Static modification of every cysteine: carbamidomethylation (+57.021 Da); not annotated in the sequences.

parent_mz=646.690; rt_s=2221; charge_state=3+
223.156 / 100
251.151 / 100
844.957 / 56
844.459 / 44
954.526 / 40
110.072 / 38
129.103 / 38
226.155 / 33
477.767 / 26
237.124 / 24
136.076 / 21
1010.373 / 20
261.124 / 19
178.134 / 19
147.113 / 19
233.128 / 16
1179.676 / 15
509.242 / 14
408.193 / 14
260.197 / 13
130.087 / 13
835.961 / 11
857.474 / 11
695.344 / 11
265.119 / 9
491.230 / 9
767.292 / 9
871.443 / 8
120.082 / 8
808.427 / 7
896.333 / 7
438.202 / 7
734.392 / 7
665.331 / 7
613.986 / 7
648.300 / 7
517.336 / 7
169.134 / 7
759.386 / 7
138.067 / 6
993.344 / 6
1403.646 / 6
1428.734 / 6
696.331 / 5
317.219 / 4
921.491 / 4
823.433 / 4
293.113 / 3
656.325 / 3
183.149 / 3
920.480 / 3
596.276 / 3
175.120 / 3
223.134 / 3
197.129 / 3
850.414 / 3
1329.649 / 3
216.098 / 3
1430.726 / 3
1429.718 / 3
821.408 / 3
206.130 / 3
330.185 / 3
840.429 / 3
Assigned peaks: 147.113 y1 +K; 260.197 y2 +I; 517.336 y5 +SAV; 857.474 y8 +PQD; 954.526 y9 +P; 477.767 y9 2+; 1179.676 y11 +PK; 844.459 y15 2+; 251.151 b2 +HL; 759.386 b6; 129.103 y1-H2O; 130.087 y1-NH3; 223.156 a2; 226.155 internal PK; 233.128 internal PY-CO; 261.124 internal PY; 408.193 internal PYF; 438.202 internal PPQD; 509.242 internal PYFT; 734.392 internal PYFTPK; 110.072 immonium H; 120.082 immonium F; 136.076 immonium Y; 844.957 y15 2+ iso1
Sequence: HLPYFTPKPPQDSAVIK
Match probability: 90%
Elemental formula: C92H140N22O24 | Backbone bonds with an ion: 7 of 16 | Protein match: Pleckstrin homology domain-containing family A member 1 (PLEKHA1, Q9HB21) | Location: 178-194

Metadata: Species sampled: Homo sapiens. Method used for fragmentation: HCD.